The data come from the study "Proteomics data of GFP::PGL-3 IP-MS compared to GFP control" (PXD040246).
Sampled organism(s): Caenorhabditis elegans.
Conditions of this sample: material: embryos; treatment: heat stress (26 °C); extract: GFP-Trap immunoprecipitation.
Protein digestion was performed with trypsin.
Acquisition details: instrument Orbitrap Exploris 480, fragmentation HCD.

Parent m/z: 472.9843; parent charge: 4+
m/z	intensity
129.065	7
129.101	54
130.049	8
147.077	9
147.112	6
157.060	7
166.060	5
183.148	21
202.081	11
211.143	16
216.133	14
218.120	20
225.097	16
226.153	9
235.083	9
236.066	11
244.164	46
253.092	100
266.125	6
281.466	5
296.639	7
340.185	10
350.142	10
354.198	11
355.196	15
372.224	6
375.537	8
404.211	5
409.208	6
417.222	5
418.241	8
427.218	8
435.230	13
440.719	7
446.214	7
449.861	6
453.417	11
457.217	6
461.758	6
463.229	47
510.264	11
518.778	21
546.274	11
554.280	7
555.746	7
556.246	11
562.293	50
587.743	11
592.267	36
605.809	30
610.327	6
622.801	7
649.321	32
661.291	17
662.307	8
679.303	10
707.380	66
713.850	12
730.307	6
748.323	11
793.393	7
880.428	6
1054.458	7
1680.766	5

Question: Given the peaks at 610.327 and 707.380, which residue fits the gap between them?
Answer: The gap amounts to 97.053; the matching residue is proline (P) at residue mass 97.053.

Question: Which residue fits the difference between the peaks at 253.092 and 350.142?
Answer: Gap of 97.050 observed, consistent with residue mass 97.053 for proline (P).

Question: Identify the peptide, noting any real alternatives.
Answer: DHPLESSSNSKPTHQPK 0.99

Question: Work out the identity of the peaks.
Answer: 147.11 [y1]; 244.16 [y2]; 372.22 [y3]; 610.33 [y5]; 707.38 [y6]; 354.20 [y6++]; 418.24 [y7++]; 461.76 [y8++]; 518.78 [y9++]; 562.29 [y10++]; 605.81 [y11++]; 404.21 [y11+++]; 649.32 [y12++]; 713.85 [y13++]; 546.27 [y15+++]; 253.09 [b2]; 350.14 [b3]; 463.23 [b4]; 592.27 [b5]; 296.64 [b5++]; 679.30 [b6]; 129.10 [y1-H2O]; 226.15 [y2-H2O]; 355.20 [y3-NH3]; 510.26 [y9-NH3++]; 235.08 [b2-H2O]; 661.29 [b6-H2O]; 748.32 [b7-H2O]; 225.10 [a2]; 435.23 [a4]; 183.15 [PL-CO internal]; 202.08 [SN internal]; 211.14 [PL internal]; 216.13 [SK internal]; 266.13 [HQ internal]; 340.19 [PLE internal]; 427.22 [PLES internal]

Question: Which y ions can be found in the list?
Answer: y1, y2, y3, y5, y6, y7, y8, y9, y10, y11, y12, y13 and y15.

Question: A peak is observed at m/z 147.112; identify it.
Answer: That's y1 at m/z 147.112, in other words the last residue (K), charge 1+.

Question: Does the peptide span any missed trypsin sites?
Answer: Count: 0.